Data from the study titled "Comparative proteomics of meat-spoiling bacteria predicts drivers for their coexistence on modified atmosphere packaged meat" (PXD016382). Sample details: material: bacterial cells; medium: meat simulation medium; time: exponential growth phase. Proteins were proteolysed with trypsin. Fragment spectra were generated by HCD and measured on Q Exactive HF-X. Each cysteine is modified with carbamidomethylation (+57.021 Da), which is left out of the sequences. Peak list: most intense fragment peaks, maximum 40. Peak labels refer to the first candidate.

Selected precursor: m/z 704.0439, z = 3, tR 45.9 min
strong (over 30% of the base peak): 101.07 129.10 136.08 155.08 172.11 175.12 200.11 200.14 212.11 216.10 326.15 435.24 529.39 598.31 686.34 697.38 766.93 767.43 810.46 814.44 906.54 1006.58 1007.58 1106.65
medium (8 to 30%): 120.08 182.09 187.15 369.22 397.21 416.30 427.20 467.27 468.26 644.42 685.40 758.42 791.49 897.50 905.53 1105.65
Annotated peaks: 175.12 (y1), 435.24 (y3), 598.31 (y4), 697.38 (y5), 810.46 (y6), 897.50 (y7), 685.40 (b6), 814.44 (b7), 467.27 (b4-18), 101.07 (immonium Q), 136.08 (immonium Y)
Top candidate: KLDQSLEPTNSSLVYPYR (fairly high)
Formula: C94H148N24O31
Precursor error: +16.9 ppm
Intensity explained: 36%
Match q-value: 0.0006
Source protein: ATP-dependent helicase/deoxyribonuclease subunit B (addB, A0AAW8RCI4)
Residues: 1088-1105
Organism: Carnobacterium divergens
Further peaks fit a co-eluting peptide: QATIAKPTYSSQPNNTVTNFDILKR [z=4] - 200.11 (b2), 416.30 (y3), 529.39 (y4), 791.49 (y6), 905.53 (y7), 1006.58 (y8), 1105.65 (y9)